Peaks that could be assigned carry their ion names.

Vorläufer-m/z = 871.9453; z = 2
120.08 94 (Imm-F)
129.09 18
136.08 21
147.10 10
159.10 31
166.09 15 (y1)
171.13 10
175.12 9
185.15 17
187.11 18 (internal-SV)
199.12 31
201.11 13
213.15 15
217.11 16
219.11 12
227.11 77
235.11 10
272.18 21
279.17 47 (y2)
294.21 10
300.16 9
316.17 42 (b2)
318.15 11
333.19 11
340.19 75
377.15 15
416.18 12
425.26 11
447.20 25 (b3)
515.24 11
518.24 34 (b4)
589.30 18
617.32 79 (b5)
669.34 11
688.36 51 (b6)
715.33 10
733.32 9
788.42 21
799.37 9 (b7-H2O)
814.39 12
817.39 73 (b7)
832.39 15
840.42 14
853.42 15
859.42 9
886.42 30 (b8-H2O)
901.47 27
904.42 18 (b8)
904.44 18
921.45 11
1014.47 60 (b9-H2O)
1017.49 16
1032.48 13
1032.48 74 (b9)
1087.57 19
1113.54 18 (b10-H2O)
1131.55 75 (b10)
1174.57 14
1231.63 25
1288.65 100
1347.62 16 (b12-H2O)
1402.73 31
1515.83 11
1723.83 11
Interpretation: W[Oxidation]IMAVAESQVFSVLF
How sure: 60%
Other candidates: WIM[Oxidation]AVAESQVFSVLF 40%

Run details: Protease used: trypsin.